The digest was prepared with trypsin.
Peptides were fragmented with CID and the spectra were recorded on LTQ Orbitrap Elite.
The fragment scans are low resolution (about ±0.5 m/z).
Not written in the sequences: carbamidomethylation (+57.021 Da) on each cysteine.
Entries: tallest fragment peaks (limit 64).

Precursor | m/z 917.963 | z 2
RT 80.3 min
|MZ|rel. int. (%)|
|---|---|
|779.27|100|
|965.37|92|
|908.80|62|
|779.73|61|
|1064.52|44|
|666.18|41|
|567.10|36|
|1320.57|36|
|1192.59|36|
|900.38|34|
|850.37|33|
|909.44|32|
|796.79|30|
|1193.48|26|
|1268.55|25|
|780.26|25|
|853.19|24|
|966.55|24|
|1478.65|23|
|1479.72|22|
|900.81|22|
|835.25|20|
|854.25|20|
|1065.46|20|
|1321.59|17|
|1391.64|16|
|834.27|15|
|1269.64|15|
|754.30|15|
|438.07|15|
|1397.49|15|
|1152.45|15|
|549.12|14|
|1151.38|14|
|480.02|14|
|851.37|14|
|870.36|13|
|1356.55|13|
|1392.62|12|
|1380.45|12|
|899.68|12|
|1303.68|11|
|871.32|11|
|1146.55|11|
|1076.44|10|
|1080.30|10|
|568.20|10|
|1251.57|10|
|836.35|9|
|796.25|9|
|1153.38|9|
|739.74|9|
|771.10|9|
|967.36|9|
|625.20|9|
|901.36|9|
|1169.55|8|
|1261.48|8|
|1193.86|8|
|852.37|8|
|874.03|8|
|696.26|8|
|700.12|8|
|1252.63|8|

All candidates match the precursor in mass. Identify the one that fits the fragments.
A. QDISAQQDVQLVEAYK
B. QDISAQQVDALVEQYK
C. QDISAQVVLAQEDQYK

Answer: B

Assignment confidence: 99%
Identified fragments: y3+ = 438.07 | y4-H2O+ = 549.12 | y4+ = 567.10 | y4+ isotope = 568.20 | b6-H2O+ = 625.20 | y5+ = 666.18 | y12++ = 696.26 | y13++ = 739.74 | b7-NH3+ = 754.30 | b7+ = 771.10 | y6+ = 779.27 | y14++ = 796.25 | y7+ = 850.37 | y7+ isotope = 851.37 | b8+ = 870.36 | parent-H2O++ = 908.80 | y8+ = 965.37 | y8+ isotope = 966.55 | y9+ = 1064.52 | y9+ isotope = 1065.46 | b11-H2O+ = 1151.38 | b11-NH3+ = 1152.45 | b11-NH3+ isotope = 1153.38 | b11+ = 1169.55 | y10+ = 1192.59 | y10+ isotope = 1193.48 | b12-NH3+ = 1251.57 | b12-NH3+ isotope = 1252.63 | b12+ = 1268.55 | b12+ isotope = 1269.64 | y11+ = 1320.57 | y11+ isotope = 1321.59 | y12+ = 1391.64 | y12+ isotope = 1392.62 | b13+ = 1397.49 | y13+ = 1478.65 | y13+ isotope = 1479.72